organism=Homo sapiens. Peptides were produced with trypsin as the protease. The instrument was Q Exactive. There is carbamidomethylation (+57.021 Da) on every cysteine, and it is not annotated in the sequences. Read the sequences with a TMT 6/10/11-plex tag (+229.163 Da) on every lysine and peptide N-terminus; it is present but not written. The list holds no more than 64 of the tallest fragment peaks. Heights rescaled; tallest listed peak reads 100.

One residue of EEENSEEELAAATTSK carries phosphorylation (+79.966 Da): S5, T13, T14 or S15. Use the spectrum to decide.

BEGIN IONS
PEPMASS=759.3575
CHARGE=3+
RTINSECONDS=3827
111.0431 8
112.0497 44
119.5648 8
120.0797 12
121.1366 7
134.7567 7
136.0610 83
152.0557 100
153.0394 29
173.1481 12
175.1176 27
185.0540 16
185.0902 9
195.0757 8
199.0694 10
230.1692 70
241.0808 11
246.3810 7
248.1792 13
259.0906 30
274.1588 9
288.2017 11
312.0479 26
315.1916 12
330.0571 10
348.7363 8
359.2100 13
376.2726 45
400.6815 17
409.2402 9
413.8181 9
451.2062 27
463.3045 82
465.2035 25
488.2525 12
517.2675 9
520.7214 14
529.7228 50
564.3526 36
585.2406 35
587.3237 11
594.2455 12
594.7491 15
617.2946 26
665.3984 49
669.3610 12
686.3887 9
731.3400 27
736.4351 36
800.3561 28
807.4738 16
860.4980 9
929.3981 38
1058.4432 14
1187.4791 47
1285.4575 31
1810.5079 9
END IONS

The site is S5: EEENS[+79.9663]EEELAAATTSK. Fits S5, not T13: y4 at 665.3984, y5 at 736.4351 and b8 at 1285.4575. S5 fits y3 at 564.3526, y4 at 665.3984 and y5 at 736.4351; the alternative, T14, fails to. The assignment to S5 agrees with y2 at 463.3045, y4 at 665.3984 and y5 at 736.4351, while the assignment to S15 does not.

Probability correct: 0.99
Fragment assignments: 376.2726: y1 +K | 463.3045: y2 +S | 564.3526: y3 +T | 665.3984: y4 +T | 736.4351: y5 +A | 807.4738: y6 +A | 359.2100: b1 +E | 488.2525: b2 +E | 617.2946: b3 +E | 731.3400: b4 +N | 1285.4575: b8 | 860.4980: y7-H2O | 800.3561: b5-H3PO4 | 929.3981: b6-H3PO4 | 1058.4432: b7-H3PO4 | 1187.4791: b8-H3PO4 | 230.1692: intact tag